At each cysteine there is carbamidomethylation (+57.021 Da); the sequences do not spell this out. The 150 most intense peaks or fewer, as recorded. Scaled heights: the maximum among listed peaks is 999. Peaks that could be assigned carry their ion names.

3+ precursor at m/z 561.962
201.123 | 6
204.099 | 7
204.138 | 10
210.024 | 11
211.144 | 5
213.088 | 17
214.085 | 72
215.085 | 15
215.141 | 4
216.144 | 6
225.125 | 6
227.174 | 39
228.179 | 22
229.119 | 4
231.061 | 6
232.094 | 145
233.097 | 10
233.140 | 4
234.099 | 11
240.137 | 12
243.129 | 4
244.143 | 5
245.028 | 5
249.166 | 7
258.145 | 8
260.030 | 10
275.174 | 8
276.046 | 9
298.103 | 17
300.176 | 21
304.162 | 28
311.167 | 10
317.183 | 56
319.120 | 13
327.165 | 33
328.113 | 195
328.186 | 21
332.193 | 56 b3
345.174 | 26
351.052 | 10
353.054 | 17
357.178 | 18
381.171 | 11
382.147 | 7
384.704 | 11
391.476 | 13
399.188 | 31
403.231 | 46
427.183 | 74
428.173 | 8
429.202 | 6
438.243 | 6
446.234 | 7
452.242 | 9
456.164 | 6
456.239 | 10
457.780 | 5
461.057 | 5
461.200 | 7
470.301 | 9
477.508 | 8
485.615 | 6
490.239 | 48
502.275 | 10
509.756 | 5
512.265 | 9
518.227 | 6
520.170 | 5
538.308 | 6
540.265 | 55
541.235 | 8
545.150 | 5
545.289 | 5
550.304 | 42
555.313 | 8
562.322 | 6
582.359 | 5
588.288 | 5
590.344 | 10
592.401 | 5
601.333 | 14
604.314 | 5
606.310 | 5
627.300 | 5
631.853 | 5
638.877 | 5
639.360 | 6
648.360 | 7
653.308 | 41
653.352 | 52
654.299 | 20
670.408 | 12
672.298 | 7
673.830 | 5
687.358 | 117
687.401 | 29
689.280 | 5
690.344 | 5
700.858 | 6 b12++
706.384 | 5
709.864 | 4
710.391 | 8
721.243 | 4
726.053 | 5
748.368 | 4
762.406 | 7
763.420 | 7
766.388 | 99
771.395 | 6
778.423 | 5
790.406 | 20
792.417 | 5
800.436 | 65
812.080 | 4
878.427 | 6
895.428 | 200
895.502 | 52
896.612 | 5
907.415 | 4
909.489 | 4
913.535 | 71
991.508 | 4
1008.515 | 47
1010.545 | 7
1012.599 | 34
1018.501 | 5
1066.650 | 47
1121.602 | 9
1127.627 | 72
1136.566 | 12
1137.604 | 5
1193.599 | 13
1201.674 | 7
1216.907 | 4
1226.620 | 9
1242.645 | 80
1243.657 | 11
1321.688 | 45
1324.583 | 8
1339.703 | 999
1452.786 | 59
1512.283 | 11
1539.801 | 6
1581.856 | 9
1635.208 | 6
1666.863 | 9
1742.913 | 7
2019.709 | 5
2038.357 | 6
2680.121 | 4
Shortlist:
1) AFLFLARNNEHSHK (confidence 0.60)

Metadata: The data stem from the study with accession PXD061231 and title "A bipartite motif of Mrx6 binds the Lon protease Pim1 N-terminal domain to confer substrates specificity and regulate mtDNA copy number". The sample was prepared from Saccharomyces cerevisiae. Recorded for this sample: material: mitochondria. Protease used: trypsin. The mass spectrometer was impact II. Fragments with a clear isotope pattern were recalculated as singly charged ions.